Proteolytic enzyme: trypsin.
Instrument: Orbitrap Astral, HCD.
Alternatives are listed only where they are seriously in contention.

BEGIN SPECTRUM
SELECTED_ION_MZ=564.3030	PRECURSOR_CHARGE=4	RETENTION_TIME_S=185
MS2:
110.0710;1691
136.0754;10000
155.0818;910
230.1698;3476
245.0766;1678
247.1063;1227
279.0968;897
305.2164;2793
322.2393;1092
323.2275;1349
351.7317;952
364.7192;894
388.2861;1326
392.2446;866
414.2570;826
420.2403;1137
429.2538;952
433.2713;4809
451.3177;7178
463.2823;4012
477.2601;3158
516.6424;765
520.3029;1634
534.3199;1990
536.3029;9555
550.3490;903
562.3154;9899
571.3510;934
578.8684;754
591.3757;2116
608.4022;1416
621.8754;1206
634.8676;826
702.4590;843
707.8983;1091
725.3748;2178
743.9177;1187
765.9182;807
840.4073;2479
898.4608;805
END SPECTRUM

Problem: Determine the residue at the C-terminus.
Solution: Lysine (K).

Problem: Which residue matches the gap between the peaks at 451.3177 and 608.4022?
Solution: The separation is 157.0845, consistent with arginine (R) with citrullination at residue mass 157.0851.

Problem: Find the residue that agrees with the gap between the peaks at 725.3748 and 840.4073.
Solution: The spacing comes out at 115.0325. That corresponds to aspartate (D), residue mass 115.0269.

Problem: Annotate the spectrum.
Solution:
451.3177 → y1
608.4022 → y2
571.3510 → y7++
429.2538 → y9+++
707.8983 → y10++
433.2713 → b1
562.3154 → b2
725.3748 → b3
840.4073 → b4
591.3757 → y2-NH3
364.7192 → y3-NH3++
414.2570 → y4-NH3++
634.8676 → y9-NH3++
534.3199 → a2
155.0818 → internal-GP
245.0766 → internal-DE
279.0968 → internal-YD
110.0710 → imm(H)
136.0754 → imm(Y)

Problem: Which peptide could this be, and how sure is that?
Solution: [TMTpro]-QEYDESGPSIVHR[Deamidated]K[TMTpro], 0.90

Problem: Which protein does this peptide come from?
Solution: Actin, cytoplasmic 2 (ACTG1, P63261), residues 360 to 373 (shared; other genes: 6).

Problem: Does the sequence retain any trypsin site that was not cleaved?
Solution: No site was missed.